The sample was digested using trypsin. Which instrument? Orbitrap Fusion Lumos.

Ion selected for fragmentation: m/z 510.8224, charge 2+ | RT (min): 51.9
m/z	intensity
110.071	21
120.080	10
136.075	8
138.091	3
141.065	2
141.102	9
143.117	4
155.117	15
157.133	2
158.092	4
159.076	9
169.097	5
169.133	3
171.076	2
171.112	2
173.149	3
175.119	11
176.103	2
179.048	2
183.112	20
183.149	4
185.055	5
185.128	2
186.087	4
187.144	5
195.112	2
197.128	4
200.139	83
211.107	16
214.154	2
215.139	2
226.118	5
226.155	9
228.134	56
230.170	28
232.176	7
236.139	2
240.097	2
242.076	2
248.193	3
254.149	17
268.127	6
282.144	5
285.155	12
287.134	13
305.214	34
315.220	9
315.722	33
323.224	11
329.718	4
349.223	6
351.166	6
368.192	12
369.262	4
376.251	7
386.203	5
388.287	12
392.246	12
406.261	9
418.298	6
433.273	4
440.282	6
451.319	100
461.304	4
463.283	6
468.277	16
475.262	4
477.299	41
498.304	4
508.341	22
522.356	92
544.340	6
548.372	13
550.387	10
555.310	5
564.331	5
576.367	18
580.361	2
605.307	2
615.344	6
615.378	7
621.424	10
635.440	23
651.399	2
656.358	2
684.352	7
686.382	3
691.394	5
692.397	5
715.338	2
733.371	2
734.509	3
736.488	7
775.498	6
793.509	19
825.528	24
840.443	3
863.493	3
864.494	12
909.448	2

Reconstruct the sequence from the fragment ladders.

The precursor is at m/z 510.8224, its charge is 2+, and its neutral mass is 1019.630 Da.

y series, C-terminal residue first, counted from water plus a proton (19.018):
y1 451.319: +432.301 = K(+304.21)
y2 522.356: +71.037 = A
y3 635.440: +113.084 = L/I
y4 736.488: +101.048 = T
y5 793.509: +57.021 = G
Step from the final y ion to the whole peptide (MH+): 227.13 = a mass that would fit A + R, or L/I + N, or Q + V

b ions read from the N-terminal end; the starting point is a proton (1.007):
b2 228.134: +227.127 = a mass that would fit A + R, or L/I + N, or Q + V
b3 285.155: +57.021 = G
b4 386.203: +101.048 = T
Subtract the last b ion from the whole peptide (MH+, less water): 616.42 = residues not identified by this step

Sequence with mass gaps: (227.127 Da)GTLAK(tmtpro). Mass does not tell L from I, so L stands for either.

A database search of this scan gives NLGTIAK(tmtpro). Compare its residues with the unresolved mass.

NL weighs 227.127, for the gap of 227.127.
Whole peptide: calculated 1019.630 Da, measured 1019.630.

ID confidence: fairly confident
Peak assignments: 451.319 y1; 522.356 y2; 200.139 a2; 228.134 b2; 305.214 tag ion; 635.440 y3; 793.509 y5; 211.107 b2-NH3; 368.192 b4-H2O; 285.155 b3; 736.488 y4; 268.127 b3-NH3; 775.498 y5-H2O; 386.203 b4